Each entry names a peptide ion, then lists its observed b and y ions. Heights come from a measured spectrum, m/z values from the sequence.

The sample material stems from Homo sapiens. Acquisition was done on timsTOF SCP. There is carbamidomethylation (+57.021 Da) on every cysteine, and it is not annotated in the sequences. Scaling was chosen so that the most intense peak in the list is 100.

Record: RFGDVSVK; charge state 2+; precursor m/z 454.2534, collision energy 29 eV
246.181	61	y(2)
304.177	67	b(2)
333.213	45	y(3)
432.282	36	y(4)
476.225	89	b(4)
547.309	41	y(5)
575.294	58	b(5)
604.330	40	y(6)
662.326	100	b(6)
761.394	47	b(7)

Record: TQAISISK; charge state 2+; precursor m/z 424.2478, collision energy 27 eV
234.145	68	y(2)
301.151	100	b(3)
347.229	66	y(3)
434.261	60	y(4)
501.267	63	b(5)
547.345	60	y(5)
618.382	30	y(6)

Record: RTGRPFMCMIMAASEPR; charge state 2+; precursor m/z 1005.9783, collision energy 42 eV
401.214	73	y(3)
630.321	62	y(6)
846.440	100	b(7)
1005.486	71	y(9)
1006.471	80	b(8)

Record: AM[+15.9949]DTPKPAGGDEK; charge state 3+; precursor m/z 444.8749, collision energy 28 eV
276.155	23	y(2)
337.161	54	y(7)++
401.209	34	y(8)++
448.204	29	y(4)
500.259	43	y(10)++
505.225	57	y(5)
557.772	100	y(11)++
576.262	30	y(6)
673.315	56	y(7)
801.410	39	y(8)
898.463	32	y(9)

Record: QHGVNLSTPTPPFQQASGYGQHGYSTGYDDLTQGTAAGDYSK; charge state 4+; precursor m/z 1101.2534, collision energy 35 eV
499.233	100	y(10)++
569.257	22	y(5)
711.331	71	y(7)
752.881	56	b(14)++
869.400	62	y(9)
1035.522	37	b(10)
1098.506	34	y(11)